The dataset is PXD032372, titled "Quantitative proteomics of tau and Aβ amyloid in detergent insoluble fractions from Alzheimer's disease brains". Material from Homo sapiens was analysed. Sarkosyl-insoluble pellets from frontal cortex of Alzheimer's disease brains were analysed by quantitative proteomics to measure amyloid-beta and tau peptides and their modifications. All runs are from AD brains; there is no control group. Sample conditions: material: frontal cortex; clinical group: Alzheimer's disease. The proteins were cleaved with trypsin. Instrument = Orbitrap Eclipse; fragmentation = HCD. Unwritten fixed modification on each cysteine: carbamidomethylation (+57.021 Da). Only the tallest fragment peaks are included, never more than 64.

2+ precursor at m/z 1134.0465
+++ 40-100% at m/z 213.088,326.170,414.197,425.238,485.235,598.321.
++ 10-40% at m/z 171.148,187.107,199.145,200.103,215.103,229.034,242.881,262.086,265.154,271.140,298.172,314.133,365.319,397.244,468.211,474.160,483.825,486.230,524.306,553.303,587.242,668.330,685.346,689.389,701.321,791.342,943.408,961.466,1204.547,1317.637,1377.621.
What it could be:
1. DVAQALSFEDQICTPDLVVF - very high, 99%
Modifications: only the fixed ones
Bonds covered: 10 of 19
Source protein: Adenylate kinase isoenzyme 5 (AK5, Q9Y6K8)
Organism: Homo sapiens
Measured neutral mass: 2266.078 Da
Peptide ends: one end was not made by the enzyme
Stretches of unproven order: D1-V2, A3-Q4, F8-E9, D10-Q11, C13-T14, P15-V18, V19-F20
Fragment ions:
ion	m/z
int. VV-CO	171.15
a2	187.11
int. VV	199.15
int. AQ	200.10
int. PD	213.09
b2	215.10
int. CT	262.09
y2	265.15
int. AQA	271.14
int. TPD	314.13
int. PDL	326.17
b4	414.20
int. PDLV	425.24
b5-NH3	468.21
b5	485.24
int. PDLVV	524.31
b6	598.32
b7-NH3	668.33
b7	685.35
y6	689.39
b9	961.47
b11	1204.55
b12	1317.64